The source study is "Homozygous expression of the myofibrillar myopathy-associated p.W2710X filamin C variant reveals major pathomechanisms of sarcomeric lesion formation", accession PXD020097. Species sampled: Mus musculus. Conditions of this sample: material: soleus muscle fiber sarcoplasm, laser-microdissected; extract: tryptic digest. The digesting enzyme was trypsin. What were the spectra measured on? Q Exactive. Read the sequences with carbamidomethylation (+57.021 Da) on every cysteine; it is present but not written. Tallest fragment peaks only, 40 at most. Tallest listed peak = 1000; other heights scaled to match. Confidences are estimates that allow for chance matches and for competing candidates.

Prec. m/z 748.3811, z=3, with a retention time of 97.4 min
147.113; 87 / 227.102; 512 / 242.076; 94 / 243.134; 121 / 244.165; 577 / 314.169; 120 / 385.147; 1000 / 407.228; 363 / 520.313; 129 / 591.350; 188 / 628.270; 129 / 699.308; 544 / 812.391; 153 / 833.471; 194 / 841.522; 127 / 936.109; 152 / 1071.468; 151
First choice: SPWEQAIGSDPELLEALYPK
Conf.: 99%
Other possibilities: none
Modified residues: none | Formula: C103H155N23O33 | Theoretical neutral mass: 2242.1158 Da | Precursor mass error: +2.5 ppm | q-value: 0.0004 | From protein: Myozenin-2 (Myoz2, Q9JJW5) | Neutral mass: 2242.121 Da
Fragment matches:
147.113; 87 = y1 / 227.102; 512 = internal PE / 242.076; 94 = ? / 243.134; 121 = internal EL / 244.165; 577 = y2 / 314.169; 120 = internal LEA / 385.147; 1000 = ? / 407.228; 363 = y3 / 520.313; 129 = y4 / 591.350; 188 = y5 / 628.270; 129 = b5 / 699.308; 544 = b6 / 812.391; 153 = b7 / 833.471; 194 = y7 / 841.522; 127 = ? / 936.109; 152 = ? / 1071.468; 151 = b10